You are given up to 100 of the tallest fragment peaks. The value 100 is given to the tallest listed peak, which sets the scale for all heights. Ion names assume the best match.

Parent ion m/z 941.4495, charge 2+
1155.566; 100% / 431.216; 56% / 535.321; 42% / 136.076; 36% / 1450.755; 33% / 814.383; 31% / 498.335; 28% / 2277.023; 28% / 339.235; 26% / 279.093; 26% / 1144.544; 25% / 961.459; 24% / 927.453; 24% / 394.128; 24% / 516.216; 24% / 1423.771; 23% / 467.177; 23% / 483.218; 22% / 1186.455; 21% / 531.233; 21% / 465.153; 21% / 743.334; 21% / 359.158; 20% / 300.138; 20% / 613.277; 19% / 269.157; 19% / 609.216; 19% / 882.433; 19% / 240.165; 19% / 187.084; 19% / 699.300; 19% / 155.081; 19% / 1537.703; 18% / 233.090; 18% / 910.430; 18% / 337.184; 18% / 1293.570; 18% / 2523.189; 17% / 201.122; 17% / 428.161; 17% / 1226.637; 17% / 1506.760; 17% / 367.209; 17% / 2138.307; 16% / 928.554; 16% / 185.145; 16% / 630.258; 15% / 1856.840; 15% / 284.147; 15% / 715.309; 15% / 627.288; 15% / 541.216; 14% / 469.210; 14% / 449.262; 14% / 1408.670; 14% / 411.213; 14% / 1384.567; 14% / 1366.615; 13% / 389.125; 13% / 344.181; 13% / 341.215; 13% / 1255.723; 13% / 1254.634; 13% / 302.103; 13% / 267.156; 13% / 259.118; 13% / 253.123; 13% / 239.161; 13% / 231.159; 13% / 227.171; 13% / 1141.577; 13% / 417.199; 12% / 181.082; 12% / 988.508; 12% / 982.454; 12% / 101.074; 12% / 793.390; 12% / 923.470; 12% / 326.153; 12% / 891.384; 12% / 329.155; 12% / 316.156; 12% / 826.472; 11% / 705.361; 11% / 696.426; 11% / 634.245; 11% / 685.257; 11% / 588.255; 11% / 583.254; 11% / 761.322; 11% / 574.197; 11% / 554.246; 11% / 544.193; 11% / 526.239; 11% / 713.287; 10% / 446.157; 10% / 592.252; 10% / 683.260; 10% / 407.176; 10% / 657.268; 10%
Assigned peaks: 498.34 is y5 | 696.43 is y7 +PT | 1141.58 is y11 | 279.09 is b2 +YD | 394.13 is b3 +D | 1186.46 is b10 | 1384.57 is b12 +PT | 136.08 is immonium Y
Likeliest peptide: YDDIAYSEDNPTPGIVI, probability 0.90
Chemical formula: C84H124N18O31
Calculated monoisotopic mass: 1880.8680 Da
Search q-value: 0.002
Order taken from the database: Y1-D2, I4-Y6, S7-N10, P11-T12, P13-I17

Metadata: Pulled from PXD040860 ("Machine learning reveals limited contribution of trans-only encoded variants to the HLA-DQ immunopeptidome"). Species sampled: Homo sapiens. Experimental condition: run type: fraction series; strain: IHW09063; material: HLA-homozygous B lymphoblastoid cells; medium: RPMI with 15% fetal bovine serum and sodium pyruvate; extract: HLA-DQ-bound peptides (SPVL3 antibody affinity eluate); fraction: RP-HPLC fraction 24. Prep note: protease digestion skipped. For these measurements the instrument was TripleTOF 5600.